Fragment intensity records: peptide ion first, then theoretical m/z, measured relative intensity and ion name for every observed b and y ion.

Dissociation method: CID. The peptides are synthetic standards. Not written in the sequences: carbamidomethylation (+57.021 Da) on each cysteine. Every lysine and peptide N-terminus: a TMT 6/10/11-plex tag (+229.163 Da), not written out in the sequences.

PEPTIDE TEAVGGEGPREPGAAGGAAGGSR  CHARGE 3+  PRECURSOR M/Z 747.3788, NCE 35
684.342/100 [y16++]
873.452/56 [b7]
928.460/50 [y12]
890.938/35 [y21++]
656.838/24 [b11++]
897.453/20 [b18++]
955.459/17 [y22++]
630.366/16 [b4]
1033.509/16 [b22++]
592.317/15 [b10++]
655.832/15 [y15++]
805.885/15 [y19++]
855.419/13 [y20++]
460.260/12 [b2]
930.473/12 [b8]
531.298/11 [b3]
1057.502/11 [y13]
703.348/10 [y9]
932.971/10 [b19++]
632.311/9 [y8]
687.387/9 [b5]
733.875/9 [b13++]
961.482/9 [b20++]
861.934/8 [b17++]
769.394/6 [b14++]
804.913/6 [b15++]
331.218/4 [b1]
575.290/4 [y7]
777.374/4 [y18++]
831.407/4 [y11]
833.423/4 [b16++]
464.733/3 [y12++]
774.385/3 [y10]
989.993/3 [b21++]
376.194/2 [y4]
447.231/2 [y5]
607.305/2 [y14++]
705.365/2 [b12++]
416.207/1 [y11++]
518.268/1 [y6]
1367.677/1 [y16]

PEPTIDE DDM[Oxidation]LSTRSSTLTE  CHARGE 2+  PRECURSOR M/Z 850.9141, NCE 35
460.224/100 [b2]
1241.604/38 [y11]
726.864/36 [b11++]
345.197/34 [b1]
777.388/25 [b12++]
1356.631/17 [y12]
981.485/16 [y9]
670.322/12 [b10++]
1094.569/12 [y10]
894.453/9 [y8]
720.344/8 [b4]
793.405/8 [y7]
607.260/7 [b3]
807.376/6 [b5]
619.798/4 [b9++]
362.192/3 [y3]
532.766/3 [b7++]
576.282/3 [b8++]
908.423/3 [b6]
1339.636/3 [b10]
249.108/2 [y2]
550.272/2 [y5]
1064.524/2 [b7]
1151.556/2 [b8]
1452.720/2 [b11]
637.304/1 [y6]
678.819/1 [y12++]
1238.588/1 [b9]

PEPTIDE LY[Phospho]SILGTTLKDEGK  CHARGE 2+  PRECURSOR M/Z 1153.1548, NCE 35
562.340/100 [y3]
1406.826/100 [y9]
1743.970/78 [b11]
1034.625/71 [y5]
899.484/63 [b5]
786.400/56 [b4]
586.284/51 [b2]
1519.910/51 [y10]
965.521/38 [b13++]
1057.553/38 [b7]
376.276/37 [y1]
433.297/31 [y2]
872.489/31 [b11++]
1349.804/30 [y8]
677.367/28 [y4]
956.506/28 [b6]
1248.756/25 [y7]
860.516/23 [y12++]
1628.943/21 [b10]
937.010/19 [b12++]
1632.994/19 [y11]
814.975/16 [b10++]
817.000/16 [y11++]
1271.685/16 [b9]
1873.012/15 [b12]
673.316/14 [b3]
1720.026/12 [y12]
1963.055/11 [y13]
760.458/9 [y10++]
343.254/8 [b1]
1158.601/6 [b8]
624.882/5 [y7++]
1930.034/5 [b13]
675.406/4 [y8++]
982.031/4 [y13++]
1147.709/3 [y6]
703.916/2 [y9++]

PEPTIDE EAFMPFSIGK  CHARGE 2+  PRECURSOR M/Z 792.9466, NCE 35
877.534/100 [y6]
708.359/67 [b4]
577.318/54 [b3]
1008.575/27 [y7]
430.250/18 [b2]
433.297/17 [y2]
359.213/15 [b1]
1155.643/15 [y8]
1226.681/15 [y9]
633.413/14 [y4]
1039.512/8 [b7]
546.381/7 [y3]
952.480/7 [b6]
780.482/6 [y5]
1152.596/6 [b8]
376.276/5 [y1]
1209.618/4 [b9]
578.325/3 [y8++]